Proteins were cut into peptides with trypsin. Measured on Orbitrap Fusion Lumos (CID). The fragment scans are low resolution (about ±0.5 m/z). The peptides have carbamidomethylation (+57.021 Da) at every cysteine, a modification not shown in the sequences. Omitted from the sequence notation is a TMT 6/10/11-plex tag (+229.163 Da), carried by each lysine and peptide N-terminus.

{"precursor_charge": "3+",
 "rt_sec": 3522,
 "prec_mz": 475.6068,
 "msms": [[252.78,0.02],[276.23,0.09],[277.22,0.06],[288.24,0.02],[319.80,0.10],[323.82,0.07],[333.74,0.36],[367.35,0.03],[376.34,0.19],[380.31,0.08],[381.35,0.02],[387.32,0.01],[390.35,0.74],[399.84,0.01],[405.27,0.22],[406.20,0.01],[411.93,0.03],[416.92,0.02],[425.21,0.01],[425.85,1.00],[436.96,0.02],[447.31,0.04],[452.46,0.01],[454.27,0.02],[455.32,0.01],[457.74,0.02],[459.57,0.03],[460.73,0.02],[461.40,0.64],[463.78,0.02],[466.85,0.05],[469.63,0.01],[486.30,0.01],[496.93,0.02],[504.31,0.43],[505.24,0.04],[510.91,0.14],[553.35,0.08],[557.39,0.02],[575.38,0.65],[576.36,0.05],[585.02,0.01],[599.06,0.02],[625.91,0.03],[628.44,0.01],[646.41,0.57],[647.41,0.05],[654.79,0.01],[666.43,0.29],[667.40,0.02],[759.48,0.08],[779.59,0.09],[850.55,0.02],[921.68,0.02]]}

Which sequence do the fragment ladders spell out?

The precursor is at m/z 475.6068, its charge is 3+, and its neutral mass is 1423.799 Da.

Here is the y series, read from the C-terminus and starting from water plus a proton (19.018):
y2 276.23: +257.21 = a gap that fits A + W, or C(+57.02) + P, or E + Q, or R + T (order open)
y3 405.27: +129.04 = E
y4 504.31: +99.04 = V
y6 646.41: +142.10 = possibly A + A
y7 759.48: +113.07 = L/I
From the last y ion up to MH+: 665.33 = residues not identified by this step

Starting from a proton (1.007), the b series reads from the N-terminus:
b1 367.35: +366.34 = H with the terminal +229.16
b? 553.35: +186.00 = a gap that fits W, or A + D, or E + G, or S + V (order open)
b? 666.43: +113.08 = L/I
b? 779.59: +113.16 = L/I
b? 850.55: +70.96 = A
b? 921.68: +71.13 = A

These steps get as far as H<186.00>LLAAVE<257.21>, leaving the gaps open. L is written for L/I.

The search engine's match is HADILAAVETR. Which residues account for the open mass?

AD accounts for the 186.00 gap (calc. 186.064).
TR accounts for the 257.21 gap (calc. 257.149).
Whole peptide: calculated 1423.799 Da, measured 1423.799.

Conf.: almost certain
Annotation:
276.23 → y2
405.27 → y3
504.31 → y4
646.41 → y6
323.82 → y6 2+
759.48 → y7
380.31 → y7 2+
367.35 → b1
553.35 → b3
666.43 → b4
333.74 → b4 2+
779.59 → b5
390.35 → b5 2+
850.55 → b6
425.85 → b6 2+
921.68 → b7
461.40 → b7 2+
510.91 → b8 2+
625.91 → b10 2+
416.92 → b6-H2O 2+
575.38 → y5 or b9 2+
406.20 → y3 iso1
505.24 → y4 iso1
647.41 → y6 iso1
667.40 → b4 iso1